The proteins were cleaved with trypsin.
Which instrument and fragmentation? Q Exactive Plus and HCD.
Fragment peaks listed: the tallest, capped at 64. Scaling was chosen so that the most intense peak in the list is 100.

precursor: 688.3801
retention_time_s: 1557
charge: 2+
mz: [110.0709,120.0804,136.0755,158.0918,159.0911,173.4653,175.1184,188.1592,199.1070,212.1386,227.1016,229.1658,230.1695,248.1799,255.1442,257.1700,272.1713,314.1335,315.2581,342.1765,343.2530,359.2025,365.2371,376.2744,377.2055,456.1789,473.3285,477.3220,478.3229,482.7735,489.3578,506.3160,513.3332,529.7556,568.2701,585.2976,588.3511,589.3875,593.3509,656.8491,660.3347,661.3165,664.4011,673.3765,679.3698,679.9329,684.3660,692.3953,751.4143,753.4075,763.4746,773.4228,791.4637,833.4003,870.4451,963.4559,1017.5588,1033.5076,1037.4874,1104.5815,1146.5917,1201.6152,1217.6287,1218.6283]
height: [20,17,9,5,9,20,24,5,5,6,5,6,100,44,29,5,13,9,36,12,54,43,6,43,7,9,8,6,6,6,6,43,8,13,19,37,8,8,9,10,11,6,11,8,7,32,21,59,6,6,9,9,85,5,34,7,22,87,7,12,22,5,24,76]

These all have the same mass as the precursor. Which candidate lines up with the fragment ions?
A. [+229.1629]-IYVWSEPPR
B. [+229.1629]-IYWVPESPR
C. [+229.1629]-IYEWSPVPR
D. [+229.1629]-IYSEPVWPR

(B)
Ion types: b and y; matched: 9 for A, 13 for B, 7 for C and 8 for D.

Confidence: 99%
Explained peaks: 175.12 [y(1)], 272.17 [y(2)], 359.20 [y(3)], 585.30 [y(5)], 684.37 [y(6)], 870.45 [y(7)], 1033.51 [y(8)], 343.25 [b(1)], 506.32 [b(2)], 692.40 [b(3)], 791.46 [b(4)], 1017.56 [b(6)], 1104.58 [b(7)], 158.09 [y(1)-NH3], 255.14 [y(2)-NH3], 342.18 [y(3)-NH3], 568.27 [y(5)-NH3], 315.26 [a(1)], 478.32 [a(2)], 664.40 [a(3)], 679.37 [p-H2O²⁺], 199.11 [int(PE-CO)], 227.10 [int(PE)], 314.13 [int(PES)], 136.08 [Y immonium], 159.09 [W immonium], 230.17 [whole tag]